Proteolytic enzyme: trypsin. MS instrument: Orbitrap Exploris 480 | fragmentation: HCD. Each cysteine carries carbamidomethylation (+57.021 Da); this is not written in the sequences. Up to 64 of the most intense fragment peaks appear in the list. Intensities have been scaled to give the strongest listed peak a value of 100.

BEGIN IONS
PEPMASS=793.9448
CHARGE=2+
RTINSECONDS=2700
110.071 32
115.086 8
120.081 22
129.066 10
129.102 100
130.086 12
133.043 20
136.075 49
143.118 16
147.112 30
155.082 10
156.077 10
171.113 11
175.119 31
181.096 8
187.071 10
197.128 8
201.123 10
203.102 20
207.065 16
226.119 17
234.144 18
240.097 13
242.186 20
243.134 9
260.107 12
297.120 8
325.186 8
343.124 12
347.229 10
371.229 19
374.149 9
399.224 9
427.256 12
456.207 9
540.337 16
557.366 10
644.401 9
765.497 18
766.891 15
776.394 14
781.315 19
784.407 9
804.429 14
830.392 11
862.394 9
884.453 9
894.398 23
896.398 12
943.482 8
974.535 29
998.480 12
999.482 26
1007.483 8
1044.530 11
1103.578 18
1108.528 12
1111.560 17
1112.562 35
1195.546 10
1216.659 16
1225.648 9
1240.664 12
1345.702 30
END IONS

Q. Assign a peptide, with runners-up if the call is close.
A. LKELEGICSPIISK (high, 99%)

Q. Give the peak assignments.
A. 129.10 -> y1-H2O, 1345.70 -> y12, 147.11 -> y1, 974.54 -> y9, 133.04 -> imm C(cam), 242.19 -> b2, 371.23 -> b3, 234.14 -> y2, 1103.58 -> y10, 1216.66 -> y11, 540.34 -> y5-NH3, 804.43 -> y7, 1240.66 -> b11, 130.09 -> y1-NH3, 347.23 -> y3, 557.37 -> y5, 644.40 -> y6

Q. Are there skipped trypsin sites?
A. The number of missed sites is 1: after K2.

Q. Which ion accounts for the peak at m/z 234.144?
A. The ion y2 gives the peak at m/z 234.144; it corresponds to the last 2 residues (SK), charge 1+.

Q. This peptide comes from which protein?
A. Heat shock 70 kDa protein (HID58_095012, A0ABQ7X7M5, Brassica napus), residues 601 to 614; the same sequence is also encoded elsewhere (other genes: 2).

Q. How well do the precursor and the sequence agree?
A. Error in ppm: +0.1 (calculated m/z 793.9447).